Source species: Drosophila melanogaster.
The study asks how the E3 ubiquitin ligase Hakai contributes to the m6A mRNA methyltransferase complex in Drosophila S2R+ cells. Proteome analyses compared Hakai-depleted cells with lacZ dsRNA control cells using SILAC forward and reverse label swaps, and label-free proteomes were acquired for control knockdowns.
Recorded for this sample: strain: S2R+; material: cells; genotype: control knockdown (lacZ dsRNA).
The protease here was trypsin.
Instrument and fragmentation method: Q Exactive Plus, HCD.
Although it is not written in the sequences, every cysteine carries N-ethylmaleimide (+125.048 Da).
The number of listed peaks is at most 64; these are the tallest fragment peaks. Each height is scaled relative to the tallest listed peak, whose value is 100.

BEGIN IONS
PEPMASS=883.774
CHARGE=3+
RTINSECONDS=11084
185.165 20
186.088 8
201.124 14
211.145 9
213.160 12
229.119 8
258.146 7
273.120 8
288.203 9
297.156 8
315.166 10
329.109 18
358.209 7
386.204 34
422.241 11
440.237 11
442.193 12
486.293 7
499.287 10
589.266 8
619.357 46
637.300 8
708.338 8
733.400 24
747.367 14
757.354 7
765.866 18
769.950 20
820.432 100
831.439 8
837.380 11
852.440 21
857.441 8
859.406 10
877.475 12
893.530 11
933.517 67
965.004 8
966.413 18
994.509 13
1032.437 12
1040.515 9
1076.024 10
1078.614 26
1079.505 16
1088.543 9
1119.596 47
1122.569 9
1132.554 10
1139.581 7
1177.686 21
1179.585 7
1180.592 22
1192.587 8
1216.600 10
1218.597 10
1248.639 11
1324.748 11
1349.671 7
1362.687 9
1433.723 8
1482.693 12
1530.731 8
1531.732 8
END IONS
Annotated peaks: 288.203 y2 +LR; 619.357 y5 +PYA; 733.400 y6 +N; 820.432 y7 +S; 933.517 y8 +L; 1119.596 y9 +W; 1248.639 y10 +E; 1362.687 y11 +N; 1433.723 y12 +A; 1076.024 y18^2; 1132.554 y19^2 +I; 201.124 b2 +LS; 315.166 b3 +N; 386.204 b4 +A; 499.287 b5 +I; 1088.543 b10; 1216.600 b11 +Q; 1530.731 b14 +ANE; 765.866 b14^2; 297.156 b3-H2O; 757.354 b14-NH3^2; 358.209 a4; 186.088 internal-NA; 273.120 internal-SNA; 1531.732 b14+i
Proposed peptide: LSNAISNKMEQANEWLSNPYALR, 99%
Theoretical neutral mass: 2648.3017 Da; Matched intensity: 51%; Backbone bonds with an ion: 14 of 22; Species: Drosophila melanogaster; Neutral mass: 2648.300 Da